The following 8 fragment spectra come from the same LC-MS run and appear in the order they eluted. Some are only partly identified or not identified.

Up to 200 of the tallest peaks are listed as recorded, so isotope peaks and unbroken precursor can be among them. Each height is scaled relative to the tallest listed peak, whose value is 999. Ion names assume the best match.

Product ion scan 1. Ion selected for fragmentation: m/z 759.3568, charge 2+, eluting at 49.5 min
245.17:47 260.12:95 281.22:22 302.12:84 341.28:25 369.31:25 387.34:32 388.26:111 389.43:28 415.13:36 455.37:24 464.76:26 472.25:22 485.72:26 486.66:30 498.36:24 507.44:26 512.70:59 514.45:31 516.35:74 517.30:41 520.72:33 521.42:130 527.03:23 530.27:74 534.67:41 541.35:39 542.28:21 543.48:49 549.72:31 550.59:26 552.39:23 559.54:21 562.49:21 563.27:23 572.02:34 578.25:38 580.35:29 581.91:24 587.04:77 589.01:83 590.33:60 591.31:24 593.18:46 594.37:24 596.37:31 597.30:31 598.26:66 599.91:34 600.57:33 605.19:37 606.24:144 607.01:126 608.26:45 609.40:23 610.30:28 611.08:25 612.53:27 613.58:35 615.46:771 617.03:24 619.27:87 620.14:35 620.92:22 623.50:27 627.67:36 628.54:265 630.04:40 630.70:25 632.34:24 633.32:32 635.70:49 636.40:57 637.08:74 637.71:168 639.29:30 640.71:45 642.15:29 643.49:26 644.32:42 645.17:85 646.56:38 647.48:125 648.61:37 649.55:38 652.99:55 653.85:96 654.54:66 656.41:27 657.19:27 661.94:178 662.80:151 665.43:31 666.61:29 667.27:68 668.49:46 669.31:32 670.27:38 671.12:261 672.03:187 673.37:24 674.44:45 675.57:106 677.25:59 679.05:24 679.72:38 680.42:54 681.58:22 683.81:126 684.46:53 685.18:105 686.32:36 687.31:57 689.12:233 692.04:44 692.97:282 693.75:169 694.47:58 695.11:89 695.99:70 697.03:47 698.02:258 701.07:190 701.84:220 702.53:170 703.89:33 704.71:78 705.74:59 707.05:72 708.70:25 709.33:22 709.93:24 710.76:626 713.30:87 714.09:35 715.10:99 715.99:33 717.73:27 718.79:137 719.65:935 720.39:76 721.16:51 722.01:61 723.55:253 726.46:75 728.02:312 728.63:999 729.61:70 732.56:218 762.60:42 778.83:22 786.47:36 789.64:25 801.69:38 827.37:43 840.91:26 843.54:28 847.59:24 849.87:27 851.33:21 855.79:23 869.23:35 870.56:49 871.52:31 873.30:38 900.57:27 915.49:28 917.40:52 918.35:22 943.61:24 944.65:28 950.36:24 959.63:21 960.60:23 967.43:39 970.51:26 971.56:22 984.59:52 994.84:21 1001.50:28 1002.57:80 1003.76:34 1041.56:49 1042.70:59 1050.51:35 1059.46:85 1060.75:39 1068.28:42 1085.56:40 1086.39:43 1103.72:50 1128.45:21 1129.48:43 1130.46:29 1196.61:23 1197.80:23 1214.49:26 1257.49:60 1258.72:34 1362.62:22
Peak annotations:
- y11^2+, 637.71
- y6-17, 645.17
- y6, 661.94
- b5, 671.12
- y12^2+, 701.84
- b6, 728.02
Ranked matches:
1. DQDRRGQDGVESR (confidence 75%)
2. anything else (confidence 25%)
Measured neutral mass: 1516.699 Da

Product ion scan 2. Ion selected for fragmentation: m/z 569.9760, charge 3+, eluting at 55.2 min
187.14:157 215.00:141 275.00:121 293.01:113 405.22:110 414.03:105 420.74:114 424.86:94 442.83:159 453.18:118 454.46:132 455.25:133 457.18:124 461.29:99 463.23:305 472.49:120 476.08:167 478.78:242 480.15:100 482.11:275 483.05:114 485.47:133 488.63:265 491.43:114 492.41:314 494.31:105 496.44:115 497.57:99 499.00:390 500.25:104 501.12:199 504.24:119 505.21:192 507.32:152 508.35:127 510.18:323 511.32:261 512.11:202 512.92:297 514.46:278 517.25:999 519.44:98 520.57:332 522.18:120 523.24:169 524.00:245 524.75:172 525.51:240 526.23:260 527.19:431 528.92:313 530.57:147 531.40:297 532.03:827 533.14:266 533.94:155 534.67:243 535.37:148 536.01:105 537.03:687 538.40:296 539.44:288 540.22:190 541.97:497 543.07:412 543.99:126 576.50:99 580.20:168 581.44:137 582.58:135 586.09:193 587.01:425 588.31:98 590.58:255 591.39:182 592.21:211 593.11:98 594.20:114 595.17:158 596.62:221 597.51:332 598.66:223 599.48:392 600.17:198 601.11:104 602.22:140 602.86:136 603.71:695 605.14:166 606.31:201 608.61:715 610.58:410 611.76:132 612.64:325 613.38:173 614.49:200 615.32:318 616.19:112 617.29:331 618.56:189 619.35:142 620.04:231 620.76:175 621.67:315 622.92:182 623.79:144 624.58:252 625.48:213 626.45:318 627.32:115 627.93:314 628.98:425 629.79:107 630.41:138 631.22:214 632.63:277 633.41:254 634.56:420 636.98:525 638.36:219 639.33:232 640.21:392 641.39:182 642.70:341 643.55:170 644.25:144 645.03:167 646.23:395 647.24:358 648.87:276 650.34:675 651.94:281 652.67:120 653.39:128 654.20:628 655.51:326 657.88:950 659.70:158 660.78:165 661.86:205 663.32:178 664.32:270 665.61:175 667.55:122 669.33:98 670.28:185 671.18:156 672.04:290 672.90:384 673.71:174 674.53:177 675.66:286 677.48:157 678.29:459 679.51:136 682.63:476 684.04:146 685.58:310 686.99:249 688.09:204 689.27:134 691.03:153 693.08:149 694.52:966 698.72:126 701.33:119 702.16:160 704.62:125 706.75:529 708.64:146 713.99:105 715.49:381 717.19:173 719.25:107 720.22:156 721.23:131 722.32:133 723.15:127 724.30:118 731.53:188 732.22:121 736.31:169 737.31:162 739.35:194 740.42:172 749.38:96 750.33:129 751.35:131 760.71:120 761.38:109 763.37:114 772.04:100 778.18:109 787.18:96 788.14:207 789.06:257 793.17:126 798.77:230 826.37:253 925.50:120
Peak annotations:
- b4, 455.25
- y5, 592.21
- y5 isotope, 593.11
- b10^2+, 608.61
- b11^2+, 657.88
- b12^2+ or b6, 731.53
Ranked matches:
1. VKNIEFPKC(cam)VVFDL (confidence 35%)
2. anything else (confidence 65%)
Measured neutral mass: 1706.906 Da

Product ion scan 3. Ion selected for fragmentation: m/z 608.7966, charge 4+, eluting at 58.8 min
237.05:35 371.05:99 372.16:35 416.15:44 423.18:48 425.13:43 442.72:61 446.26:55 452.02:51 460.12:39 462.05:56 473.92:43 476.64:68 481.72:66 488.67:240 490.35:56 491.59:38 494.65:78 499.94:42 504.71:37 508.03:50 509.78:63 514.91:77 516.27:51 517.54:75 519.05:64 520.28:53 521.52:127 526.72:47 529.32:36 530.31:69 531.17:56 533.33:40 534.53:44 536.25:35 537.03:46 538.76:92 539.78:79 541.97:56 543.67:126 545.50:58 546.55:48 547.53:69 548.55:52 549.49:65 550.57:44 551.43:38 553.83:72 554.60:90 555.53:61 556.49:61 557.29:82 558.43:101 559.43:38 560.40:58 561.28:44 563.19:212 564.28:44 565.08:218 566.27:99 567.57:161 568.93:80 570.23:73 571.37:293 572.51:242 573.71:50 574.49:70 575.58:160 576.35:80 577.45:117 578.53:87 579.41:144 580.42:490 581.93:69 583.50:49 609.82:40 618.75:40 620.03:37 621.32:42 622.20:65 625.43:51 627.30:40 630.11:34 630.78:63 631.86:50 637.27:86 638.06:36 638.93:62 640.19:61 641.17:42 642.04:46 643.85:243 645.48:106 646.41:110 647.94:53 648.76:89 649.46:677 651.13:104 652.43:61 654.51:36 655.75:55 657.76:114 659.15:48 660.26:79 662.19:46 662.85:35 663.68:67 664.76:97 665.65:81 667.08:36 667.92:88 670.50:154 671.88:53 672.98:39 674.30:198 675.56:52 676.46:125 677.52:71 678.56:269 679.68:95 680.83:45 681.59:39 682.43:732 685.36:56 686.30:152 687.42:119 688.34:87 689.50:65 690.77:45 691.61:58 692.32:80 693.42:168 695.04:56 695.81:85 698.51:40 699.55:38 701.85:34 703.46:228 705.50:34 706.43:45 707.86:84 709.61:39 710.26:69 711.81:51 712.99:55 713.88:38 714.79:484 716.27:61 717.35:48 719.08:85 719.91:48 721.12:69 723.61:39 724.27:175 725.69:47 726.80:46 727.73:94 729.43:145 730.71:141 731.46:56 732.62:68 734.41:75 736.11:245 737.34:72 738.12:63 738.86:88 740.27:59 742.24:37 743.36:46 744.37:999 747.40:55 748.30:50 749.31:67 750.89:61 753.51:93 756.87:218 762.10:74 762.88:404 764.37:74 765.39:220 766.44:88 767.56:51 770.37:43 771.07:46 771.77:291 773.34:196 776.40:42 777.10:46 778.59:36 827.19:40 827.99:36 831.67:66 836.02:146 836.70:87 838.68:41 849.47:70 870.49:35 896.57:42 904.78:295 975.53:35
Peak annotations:
- b9^2+, 538.76
- y5, 645.48
- y16^3+, 649.46
- y17^3+, 682.43
- y12^2+, 736.11
- y18^3+ or b6-18, 744.37
- y6, 773.34
- y14^2+, 836.02
- y15^2+, 904.78
Ranked matches:
1. DSWVHHEANVRAEQQERLVE (confidence 95%)
Formula: C103H158N34O35
Calculated mass: 2431.1629 Da
Cleavages seen: 8 of 19
Measured neutral mass: 2431.157 Da
Residues the ladder does not order: D1-W3, E7-A8, V10-Q14, E16-E20

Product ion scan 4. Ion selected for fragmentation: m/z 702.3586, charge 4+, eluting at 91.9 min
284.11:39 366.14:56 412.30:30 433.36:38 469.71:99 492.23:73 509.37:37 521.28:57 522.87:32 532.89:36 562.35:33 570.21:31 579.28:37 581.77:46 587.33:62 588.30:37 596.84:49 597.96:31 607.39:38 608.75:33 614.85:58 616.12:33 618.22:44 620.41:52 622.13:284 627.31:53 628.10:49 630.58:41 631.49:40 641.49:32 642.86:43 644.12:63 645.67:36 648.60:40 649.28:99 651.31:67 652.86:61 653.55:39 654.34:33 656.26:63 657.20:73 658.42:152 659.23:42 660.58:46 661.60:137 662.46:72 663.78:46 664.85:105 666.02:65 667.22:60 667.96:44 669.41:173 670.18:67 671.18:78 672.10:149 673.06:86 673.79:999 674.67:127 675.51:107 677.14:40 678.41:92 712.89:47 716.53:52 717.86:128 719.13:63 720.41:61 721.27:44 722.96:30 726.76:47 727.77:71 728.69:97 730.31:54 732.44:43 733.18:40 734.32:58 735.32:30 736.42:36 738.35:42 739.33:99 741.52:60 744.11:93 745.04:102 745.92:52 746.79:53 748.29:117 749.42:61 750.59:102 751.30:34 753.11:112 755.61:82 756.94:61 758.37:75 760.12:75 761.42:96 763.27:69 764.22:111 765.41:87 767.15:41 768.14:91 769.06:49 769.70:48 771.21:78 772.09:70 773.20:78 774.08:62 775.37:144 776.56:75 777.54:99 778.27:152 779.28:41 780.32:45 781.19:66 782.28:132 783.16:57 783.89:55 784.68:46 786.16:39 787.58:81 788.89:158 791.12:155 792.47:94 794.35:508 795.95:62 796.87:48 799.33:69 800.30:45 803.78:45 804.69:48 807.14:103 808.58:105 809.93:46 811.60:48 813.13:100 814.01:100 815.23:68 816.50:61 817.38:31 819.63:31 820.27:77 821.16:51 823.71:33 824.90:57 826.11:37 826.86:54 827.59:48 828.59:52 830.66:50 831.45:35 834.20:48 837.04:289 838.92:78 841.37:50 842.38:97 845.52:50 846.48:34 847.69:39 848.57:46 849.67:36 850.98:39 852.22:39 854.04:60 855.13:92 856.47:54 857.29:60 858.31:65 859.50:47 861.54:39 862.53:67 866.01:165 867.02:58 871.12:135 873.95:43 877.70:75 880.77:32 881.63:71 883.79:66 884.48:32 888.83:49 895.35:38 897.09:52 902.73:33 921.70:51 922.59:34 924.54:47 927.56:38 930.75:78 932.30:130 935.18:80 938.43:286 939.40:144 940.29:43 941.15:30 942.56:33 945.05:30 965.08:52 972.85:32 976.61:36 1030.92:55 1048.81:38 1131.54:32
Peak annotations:
- y7^2+, 469.71
- y4, 492.23
- y16^3+, 673.79
- y5, 678.41
- y12^2+, 768.14
- b14^2+, 778.27
- y6, 841.37
- b15^2+, 871.12
- y7, 938.43
- y7 isotope, 939.40
Ranked matches:
1. DPSKFVDRTPENAPWKPYWFGIR (confidence 90%)
Formula: C133H188N34O34
Calculated mass: 2805.4027 Da
Cleavages seen: 8 of 22
Measured neutral mass: 2805.405 Da
Residues the ladder does not order: D1-D7, R8-E11, N12-P14, F20-R23

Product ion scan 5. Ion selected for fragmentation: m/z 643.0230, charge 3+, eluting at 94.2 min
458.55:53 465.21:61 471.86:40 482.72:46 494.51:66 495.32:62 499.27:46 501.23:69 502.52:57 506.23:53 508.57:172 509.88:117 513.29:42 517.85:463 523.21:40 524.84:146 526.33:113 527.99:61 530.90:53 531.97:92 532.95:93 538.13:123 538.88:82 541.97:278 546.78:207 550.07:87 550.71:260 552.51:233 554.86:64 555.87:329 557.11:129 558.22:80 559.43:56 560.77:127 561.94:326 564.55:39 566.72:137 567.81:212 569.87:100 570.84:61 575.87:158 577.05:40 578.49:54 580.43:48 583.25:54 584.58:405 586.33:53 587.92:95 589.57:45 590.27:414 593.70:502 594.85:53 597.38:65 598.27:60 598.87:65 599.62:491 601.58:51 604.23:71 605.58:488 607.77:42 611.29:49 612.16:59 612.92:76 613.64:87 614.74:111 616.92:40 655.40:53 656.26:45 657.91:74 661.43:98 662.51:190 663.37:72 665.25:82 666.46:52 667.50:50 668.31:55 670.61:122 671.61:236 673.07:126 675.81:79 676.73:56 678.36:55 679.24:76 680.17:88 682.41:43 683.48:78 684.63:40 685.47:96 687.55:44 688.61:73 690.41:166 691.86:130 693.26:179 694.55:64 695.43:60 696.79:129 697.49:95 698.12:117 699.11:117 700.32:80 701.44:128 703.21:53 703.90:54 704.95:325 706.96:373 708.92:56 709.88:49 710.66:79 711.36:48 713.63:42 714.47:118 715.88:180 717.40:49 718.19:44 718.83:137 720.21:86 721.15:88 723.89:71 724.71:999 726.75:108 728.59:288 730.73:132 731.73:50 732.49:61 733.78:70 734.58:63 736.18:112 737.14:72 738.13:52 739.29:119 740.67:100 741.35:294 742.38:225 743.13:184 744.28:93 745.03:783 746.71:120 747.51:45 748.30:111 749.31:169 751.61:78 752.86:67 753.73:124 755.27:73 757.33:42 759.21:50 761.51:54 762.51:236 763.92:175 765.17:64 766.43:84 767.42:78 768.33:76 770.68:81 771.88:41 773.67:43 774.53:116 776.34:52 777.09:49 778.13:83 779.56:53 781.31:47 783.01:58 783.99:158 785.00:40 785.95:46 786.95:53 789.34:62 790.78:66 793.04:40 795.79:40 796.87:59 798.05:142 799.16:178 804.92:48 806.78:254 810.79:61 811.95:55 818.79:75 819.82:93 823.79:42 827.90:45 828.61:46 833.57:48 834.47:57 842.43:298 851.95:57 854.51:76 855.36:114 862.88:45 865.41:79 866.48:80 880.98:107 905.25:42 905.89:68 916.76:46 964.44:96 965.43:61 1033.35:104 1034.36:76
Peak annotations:
- b10^2+, 541.97
- b16^3+, 561.94
- y6, 586.33
- b17^3+, 599.62
- b12^2+, 671.61
- b13^2+, 706.96
- y7, 717.40
Ranked matches:
1. DRGEVVRQAAKMAAQALL (confidence 75%)
2. anything else (confidence 25%)
Measured neutral mass: 1926.047 Da

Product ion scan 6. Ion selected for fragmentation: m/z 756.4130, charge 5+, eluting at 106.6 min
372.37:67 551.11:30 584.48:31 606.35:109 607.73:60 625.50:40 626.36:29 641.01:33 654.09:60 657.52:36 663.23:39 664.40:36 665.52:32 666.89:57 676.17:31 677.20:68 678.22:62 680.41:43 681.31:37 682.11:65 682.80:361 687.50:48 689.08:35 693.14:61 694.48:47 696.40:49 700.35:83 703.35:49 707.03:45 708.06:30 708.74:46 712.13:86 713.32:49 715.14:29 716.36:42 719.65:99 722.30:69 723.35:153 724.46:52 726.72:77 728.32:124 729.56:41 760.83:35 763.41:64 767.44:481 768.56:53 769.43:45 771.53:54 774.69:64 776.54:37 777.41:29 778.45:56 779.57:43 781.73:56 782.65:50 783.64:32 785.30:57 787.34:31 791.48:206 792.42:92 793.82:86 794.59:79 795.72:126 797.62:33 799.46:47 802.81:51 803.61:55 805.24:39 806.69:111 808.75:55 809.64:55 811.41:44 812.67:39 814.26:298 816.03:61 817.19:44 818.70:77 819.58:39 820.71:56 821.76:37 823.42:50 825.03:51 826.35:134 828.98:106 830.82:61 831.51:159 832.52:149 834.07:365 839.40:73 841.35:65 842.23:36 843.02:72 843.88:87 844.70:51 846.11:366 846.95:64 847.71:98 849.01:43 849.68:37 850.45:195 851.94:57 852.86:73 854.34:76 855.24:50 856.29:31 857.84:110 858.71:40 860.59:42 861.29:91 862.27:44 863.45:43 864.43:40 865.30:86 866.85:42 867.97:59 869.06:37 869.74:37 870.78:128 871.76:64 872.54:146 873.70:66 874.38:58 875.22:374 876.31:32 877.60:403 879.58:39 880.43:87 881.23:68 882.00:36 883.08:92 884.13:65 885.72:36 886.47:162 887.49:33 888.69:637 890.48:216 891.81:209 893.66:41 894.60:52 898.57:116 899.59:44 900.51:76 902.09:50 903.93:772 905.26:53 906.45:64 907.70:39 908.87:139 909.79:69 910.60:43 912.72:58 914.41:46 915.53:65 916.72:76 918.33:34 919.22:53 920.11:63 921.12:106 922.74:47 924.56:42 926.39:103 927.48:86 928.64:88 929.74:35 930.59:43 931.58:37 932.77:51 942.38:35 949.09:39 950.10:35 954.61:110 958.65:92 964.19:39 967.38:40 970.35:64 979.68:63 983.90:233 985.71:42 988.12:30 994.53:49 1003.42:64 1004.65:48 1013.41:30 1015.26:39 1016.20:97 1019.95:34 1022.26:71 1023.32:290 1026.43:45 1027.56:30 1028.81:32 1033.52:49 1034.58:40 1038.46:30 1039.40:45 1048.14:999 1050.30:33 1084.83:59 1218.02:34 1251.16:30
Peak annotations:
- y5, 606.35
- y7, 791.48
- y7 isotope, 792.42
- b14^2+, 834.07
- b22^3+, 850.45
- y8-18, 872.54
- y8-18 isotope, 873.70
- b8-17 or y23^3+, 880.43
- y8, 890.48
Ranked matches:
1. DALISIRQEIREIEEGLQPKDNNLLVNAPHPQK (confidence 90%)
Formula: C164H273N49O53
Calculated mass: 3777.0173 Da
Cleavages seen: 5 of 32
Measured neutral mass: 3777.029 Da
Residues the ladder does not order: D1-E14, E15-N22, N23-L25, N27-A28, P29-K33

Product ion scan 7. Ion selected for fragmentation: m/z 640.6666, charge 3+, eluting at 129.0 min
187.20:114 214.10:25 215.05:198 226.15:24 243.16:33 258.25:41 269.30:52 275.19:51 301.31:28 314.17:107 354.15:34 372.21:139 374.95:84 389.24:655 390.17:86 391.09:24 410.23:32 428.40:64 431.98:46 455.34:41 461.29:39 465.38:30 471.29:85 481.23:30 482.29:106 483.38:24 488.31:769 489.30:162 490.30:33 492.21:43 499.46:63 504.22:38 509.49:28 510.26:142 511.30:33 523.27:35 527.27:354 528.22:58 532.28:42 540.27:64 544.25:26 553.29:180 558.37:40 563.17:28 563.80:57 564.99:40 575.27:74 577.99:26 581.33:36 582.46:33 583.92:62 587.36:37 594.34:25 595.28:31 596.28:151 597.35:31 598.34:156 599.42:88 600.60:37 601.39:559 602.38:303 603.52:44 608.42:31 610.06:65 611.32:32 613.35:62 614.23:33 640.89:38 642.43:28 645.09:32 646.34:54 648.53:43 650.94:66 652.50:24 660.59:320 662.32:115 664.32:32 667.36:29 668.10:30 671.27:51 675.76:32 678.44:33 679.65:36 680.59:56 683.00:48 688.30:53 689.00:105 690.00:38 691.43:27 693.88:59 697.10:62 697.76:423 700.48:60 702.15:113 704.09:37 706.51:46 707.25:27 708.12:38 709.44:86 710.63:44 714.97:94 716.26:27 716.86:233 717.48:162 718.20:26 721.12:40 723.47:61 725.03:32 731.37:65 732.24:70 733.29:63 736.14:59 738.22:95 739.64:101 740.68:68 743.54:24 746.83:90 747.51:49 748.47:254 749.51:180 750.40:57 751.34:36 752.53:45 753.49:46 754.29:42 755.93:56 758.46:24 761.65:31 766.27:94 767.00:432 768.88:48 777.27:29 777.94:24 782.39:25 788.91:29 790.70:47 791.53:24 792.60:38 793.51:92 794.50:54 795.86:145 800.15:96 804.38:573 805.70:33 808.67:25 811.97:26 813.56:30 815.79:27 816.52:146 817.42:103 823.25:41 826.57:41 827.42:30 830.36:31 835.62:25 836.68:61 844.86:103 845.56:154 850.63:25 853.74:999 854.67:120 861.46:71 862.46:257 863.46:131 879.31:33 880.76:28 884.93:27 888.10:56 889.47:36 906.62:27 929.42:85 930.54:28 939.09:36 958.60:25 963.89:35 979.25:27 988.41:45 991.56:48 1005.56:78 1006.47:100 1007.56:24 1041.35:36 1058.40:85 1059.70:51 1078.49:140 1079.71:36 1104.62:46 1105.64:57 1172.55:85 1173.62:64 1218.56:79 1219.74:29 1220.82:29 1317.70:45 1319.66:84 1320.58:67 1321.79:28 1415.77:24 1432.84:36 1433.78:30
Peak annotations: no assignments
Ranked matches: unidentified
Measured neutral mass: 1918.978 Da

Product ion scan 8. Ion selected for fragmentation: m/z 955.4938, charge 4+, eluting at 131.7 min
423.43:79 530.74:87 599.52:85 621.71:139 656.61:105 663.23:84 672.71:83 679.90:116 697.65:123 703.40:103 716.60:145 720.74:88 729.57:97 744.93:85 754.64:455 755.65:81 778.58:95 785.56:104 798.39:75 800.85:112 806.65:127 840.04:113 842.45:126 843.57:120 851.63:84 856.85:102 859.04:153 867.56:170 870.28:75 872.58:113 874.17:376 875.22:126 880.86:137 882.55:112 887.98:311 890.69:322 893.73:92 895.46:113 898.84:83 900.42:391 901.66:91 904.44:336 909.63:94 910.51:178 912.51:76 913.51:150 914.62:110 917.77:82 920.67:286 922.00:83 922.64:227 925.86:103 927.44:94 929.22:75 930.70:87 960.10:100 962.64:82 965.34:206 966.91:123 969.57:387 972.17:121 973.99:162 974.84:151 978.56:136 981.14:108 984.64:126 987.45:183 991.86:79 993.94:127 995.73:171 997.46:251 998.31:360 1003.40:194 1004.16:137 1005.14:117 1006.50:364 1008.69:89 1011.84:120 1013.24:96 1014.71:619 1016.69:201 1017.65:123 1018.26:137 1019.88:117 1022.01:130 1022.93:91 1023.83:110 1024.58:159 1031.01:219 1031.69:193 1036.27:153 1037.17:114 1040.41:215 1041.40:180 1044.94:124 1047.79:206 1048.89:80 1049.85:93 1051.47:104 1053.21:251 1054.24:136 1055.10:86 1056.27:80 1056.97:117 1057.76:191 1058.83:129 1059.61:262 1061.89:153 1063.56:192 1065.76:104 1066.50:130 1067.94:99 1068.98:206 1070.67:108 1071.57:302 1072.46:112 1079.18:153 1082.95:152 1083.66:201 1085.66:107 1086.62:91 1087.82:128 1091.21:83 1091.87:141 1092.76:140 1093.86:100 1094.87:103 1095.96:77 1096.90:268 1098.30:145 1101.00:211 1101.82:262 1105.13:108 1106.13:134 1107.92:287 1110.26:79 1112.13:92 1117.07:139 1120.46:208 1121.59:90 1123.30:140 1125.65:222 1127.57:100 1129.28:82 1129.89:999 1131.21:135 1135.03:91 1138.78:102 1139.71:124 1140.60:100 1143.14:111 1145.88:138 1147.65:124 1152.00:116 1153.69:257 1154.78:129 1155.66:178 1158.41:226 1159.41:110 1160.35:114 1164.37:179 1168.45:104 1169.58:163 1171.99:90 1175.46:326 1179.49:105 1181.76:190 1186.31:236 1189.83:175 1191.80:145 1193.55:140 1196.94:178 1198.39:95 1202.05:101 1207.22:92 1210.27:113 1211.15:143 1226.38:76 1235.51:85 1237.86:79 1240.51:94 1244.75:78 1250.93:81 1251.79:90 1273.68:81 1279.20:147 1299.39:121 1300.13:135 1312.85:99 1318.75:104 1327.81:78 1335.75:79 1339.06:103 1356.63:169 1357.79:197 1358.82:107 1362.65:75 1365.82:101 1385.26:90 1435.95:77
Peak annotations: no assignments
Ranked matches: no peptide assigned
Measured neutral mass: 3817.946 Da

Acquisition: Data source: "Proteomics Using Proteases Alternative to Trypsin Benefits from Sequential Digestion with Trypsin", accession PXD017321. Taxonomy: Schizosaccharomyces pombe OY26. Recorded for this sample: strain: oy26; material: whole cell lysate; extract: in-gel digest with AspN. Digestion protease: Asp-N. The spectra come from LTQ Orbitrap Elite, and fragmentation was by CID. Expect fragment mass errors of up to 0.5 m/z.